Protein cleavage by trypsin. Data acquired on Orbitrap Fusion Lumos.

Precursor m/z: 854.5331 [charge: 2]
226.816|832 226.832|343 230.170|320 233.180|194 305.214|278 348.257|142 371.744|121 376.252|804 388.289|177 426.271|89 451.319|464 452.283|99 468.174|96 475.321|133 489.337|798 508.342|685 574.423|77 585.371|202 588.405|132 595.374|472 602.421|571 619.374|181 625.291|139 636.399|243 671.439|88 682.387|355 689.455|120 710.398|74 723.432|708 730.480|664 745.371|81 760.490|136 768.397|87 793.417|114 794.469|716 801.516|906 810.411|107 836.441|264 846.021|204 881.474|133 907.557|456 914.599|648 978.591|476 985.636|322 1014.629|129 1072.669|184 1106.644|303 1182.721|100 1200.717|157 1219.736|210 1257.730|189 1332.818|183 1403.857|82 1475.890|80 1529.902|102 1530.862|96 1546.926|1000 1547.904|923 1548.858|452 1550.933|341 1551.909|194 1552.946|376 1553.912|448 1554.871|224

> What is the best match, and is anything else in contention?
(tmtpro)-ALLQALASQGK(tmtpro)
Match confidence: firm, 99%

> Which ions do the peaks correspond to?
801.516: b5
376.252: b1
489.337: b2
794.469: y5
723.432: y4
508.342: y2
730.480: b4
914.599: b6
602.421: b3
978.591: y7
451.319: y1
907.557: y6
985.636: b7
1106.644: y8
305.214: cleaved tag
636.399: y3
1219.736: y9
846.021: precursor-NH3 2+
1072.669: b8
1332.818: y10
619.374: y3-NH3
1200.717: b9
348.257: a1
1182.721: b9-H2O
426.271: int LLQA
574.423: a3

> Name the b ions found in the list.
b1, b2, b3, b4, b5, b6, b7, b8 and b9.

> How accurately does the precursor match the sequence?
A theoretical m/z of 854.5343 puts the error at -1.4 ppm.

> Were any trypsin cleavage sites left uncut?
There are none.

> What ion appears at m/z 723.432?
The annotation at m/z 723.432 is y4, which stands for the last 4 residues (SQGK), charge 1+.